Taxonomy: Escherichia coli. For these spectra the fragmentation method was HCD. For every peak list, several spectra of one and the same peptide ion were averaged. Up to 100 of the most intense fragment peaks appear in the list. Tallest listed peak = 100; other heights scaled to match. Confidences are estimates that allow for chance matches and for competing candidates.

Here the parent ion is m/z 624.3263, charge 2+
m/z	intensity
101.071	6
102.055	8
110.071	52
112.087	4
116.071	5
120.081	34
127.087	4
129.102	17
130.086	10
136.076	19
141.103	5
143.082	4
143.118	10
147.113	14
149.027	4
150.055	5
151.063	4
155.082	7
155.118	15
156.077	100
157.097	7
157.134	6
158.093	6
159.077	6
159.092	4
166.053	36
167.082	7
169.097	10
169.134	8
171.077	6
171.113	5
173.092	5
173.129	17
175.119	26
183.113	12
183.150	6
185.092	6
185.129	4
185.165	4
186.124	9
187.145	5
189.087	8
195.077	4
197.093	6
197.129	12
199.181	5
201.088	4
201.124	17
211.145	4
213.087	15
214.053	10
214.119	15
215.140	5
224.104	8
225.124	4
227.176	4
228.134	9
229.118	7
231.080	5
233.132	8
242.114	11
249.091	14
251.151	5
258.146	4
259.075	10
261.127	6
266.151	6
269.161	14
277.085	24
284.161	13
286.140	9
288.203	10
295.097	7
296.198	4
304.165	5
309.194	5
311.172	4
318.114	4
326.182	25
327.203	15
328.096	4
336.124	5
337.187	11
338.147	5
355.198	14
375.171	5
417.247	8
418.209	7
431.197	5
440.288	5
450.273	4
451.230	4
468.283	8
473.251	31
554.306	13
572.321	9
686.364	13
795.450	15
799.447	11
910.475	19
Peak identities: 156.077 is y1+ +H | 269.161 is y2+ +L | 326.182 is y3+ +G | 473.251 is y4+ +F | 572.321 is y5+ +V | 686.364 is y6+ +N | 799.447 is y7+ +L | 201.124 is b2+ +LS | 251.151 is y2-H2O+ | 183.113 is b2-H2O+ | 284.161 is b3-H2O+ | 431.197 is b4-H2O+ | 173.129 is a2+ | 304.165 is internal VFG | 318.114 is internal STM[Oxidation]-H2O | 327.203 is internal LNV | 336.124 is internal STM[Oxidation] | 375.171 is internal M[Oxidation]LN | 417.247 is internal VFGL | 418.209 is internal NVFG | 110.071 is immonium H | 120.081 is immonium F
Candidate sequences:
1. LSTM[Oxidation]LNVFGLH: 0.99
Mods: oxidation on M4; Elemental formula: C56H90N14O16S; Calculated mass: 1246.6380 Da; Share of listed intensity explained: 38%; Bonds covered: 8 of 10; Species: Escherichia coli; Order not shown by the fragments: L1-S2, T3-M4